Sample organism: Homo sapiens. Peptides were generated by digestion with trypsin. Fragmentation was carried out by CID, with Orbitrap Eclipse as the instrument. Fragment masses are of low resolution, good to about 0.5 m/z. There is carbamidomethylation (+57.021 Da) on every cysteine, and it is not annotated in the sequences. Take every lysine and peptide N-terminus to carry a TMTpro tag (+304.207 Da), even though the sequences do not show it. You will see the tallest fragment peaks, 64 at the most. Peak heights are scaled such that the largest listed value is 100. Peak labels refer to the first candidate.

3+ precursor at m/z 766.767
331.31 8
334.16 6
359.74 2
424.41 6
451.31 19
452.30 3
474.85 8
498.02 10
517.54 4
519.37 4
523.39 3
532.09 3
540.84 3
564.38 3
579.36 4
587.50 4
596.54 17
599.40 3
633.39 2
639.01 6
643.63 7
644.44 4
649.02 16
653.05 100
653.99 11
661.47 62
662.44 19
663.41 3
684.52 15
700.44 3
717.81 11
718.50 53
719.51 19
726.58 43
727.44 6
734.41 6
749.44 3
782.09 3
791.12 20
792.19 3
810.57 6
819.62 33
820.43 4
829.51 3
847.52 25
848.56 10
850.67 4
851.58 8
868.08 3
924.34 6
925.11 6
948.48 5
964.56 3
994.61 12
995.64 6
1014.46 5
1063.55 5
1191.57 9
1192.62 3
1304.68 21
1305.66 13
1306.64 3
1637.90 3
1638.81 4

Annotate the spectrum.
y3++ (331.31), y4++ (359.74), y1 (451.31), y1 isotope (452.30), b6++ (474.85), y6++ (498.02), b7-H2O++ (523.39), y2 (564.38), b8++ (596.54), b9++ (653.05), y3 (661.47), y3 isotope (662.44), y4-H2O (700.44), y4 (718.50), y4 isotope (719.51), y10++ or b10++ (726.58), b4 (734.41), b11-H2O++ (782.09), b11++ (791.12), b12-H2O++ (810.57), b12++ (819.62), y5 or b5 (847.52), b13++ (868.08), b6 (948.48), y6 (994.61), y6 isotope (995.64), b7 (1063.55), b8 (1191.57), b8 isotope (1192.62), b9 (1304.68), b9 isotope (1305.66), b12 (1637.90)

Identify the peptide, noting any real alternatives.
1) SVNELTDQIFEGPLK	secure